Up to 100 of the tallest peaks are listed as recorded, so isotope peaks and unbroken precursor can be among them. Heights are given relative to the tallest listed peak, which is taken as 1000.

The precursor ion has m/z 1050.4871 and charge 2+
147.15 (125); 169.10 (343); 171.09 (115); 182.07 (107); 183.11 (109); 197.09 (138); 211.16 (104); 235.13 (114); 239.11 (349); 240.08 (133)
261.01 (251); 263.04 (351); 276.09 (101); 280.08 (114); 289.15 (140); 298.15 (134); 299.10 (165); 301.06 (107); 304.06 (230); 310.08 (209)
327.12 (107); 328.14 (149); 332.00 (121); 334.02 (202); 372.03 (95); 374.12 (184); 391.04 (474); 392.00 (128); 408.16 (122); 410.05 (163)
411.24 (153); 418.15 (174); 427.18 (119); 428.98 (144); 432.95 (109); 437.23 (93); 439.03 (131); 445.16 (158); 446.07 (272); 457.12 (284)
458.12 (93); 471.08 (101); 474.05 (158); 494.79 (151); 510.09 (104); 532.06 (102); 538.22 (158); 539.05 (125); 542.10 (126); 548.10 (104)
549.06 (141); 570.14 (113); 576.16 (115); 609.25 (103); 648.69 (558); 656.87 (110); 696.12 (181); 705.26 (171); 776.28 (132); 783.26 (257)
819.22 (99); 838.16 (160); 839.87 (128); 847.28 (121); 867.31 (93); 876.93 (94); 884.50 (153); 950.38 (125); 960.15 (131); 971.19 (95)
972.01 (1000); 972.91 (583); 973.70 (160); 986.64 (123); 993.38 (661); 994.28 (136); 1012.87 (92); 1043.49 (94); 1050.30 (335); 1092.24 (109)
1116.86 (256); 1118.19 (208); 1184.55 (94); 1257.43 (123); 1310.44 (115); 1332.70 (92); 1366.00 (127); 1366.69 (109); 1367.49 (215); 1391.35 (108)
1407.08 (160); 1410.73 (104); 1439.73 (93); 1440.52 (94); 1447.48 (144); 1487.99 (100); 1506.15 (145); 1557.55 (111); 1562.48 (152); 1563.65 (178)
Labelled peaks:
| m/z | ion |
|---|---|
| 147.15 | y1 |
| 263.04 | b2 |
| 289.15 | y3 |
| 334.02 | b3 |
| 391.04 | b4 |
| 392.00 | b4 M+1 |
| 418.15 | y4 |
| 510.09 | a5 |
| 538.22 | b5 |
| 549.06 | y5 |
| 696.12 | y6 |
| 783.26 | y7 |
| 847.28 | b8-H2O |
| 993.38 | y9 |
| 1366.69 | y12 |
Candidates, best first: {"DM(+15.99)AGM(+15.99)PVMELPLSFMEAAK": 0.90, "DM(+15.99)AGMPVM(+15.99)ELPLSFMEAAK": 0.05}
These differ only in where the modification sits.
Chemical formula: C90H146N20O29S4
Calculated monoisotopic mass: 2098.9447 Da
Explained intensity: 19%
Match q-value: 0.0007
Residues the ladder does not order: D1-M2, P6-V7, M8-L10, P11-L12

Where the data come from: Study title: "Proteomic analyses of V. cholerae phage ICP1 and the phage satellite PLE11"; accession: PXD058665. Species listed for the study: Vibrio cholerae O1 biovar El Tor str. N16961 and Vibrio phage ICP1_2006_E. Experimental condition: strain: ICP1_2006_Dha_E deltaCRISPR deltacas2-3; material: purified ICP1 virions; genotype: PLE-negative host; treatment: infection with ICP1_2006_Dha_E deltaCRISPR deltacas2-3 at MOI 2.5. The protein sample was treated with trypsin for digestion. Fragmentation by HCD; spectra measured on Orbitrap Fusion Lumos. The fragment scans are low resolution (about ±0.5 m/z).